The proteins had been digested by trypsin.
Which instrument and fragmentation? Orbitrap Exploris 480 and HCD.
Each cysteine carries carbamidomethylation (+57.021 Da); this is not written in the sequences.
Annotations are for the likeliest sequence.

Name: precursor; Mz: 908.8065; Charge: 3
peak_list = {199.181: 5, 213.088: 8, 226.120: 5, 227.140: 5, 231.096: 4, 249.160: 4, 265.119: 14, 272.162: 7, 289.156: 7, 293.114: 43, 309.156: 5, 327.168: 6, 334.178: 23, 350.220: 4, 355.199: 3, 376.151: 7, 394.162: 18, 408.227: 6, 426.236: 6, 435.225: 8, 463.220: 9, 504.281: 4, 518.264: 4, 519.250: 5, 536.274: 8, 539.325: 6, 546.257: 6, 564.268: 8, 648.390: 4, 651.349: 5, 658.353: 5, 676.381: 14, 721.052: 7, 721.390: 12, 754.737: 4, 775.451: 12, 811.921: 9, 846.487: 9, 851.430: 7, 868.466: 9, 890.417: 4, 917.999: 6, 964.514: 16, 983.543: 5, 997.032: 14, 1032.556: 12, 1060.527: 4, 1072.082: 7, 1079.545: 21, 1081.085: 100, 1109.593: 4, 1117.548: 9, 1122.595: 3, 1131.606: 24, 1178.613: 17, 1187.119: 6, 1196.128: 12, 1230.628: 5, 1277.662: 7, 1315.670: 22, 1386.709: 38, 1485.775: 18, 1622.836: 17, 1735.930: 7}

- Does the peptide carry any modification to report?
  Modifications to report: none.

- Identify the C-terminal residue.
  The residue is arginine (R).

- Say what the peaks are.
  226.120 internal PAG
265.119 internal YE-CO
293.114 internal YE
327.168 internal TPAG
334.178 b3
350.220 internal VLH
376.151 internal YET-H2O
394.162 internal YET
426.236 internal PAGTV
435.225 a4
463.220 b4
504.281 y4
536.274 a5
539.325 internal PAGTVL
546.257 b5-H2O
564.268 b5
651.349 y5
811.921 y14^2
851.430 y7
868.466 y15^2
917.999 y16^2
964.514 y8
997.032 y18^2
1032.556 y19^2
1072.082 y20-H2O^2
1079.545 y9
1081.085 y20^2
1122.595 y21-H2O^2
1131.606 y21^2
1178.613 y10
1187.119 y22-H2O^2
1196.128 y22^2
1277.662 y23^2
1315.670 y11
1386.709 y12
1485.775 y13
1622.836 y14
1735.930 y15

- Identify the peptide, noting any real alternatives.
  GLYETPAGTVLHVAHVDLEAFTLDR, probability 99%

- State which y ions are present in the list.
  y4, y5, y7, y8, y9, y10, y11, y12, y13, y14, y15, y16, y18, y19, y20, y21, y22 and y23.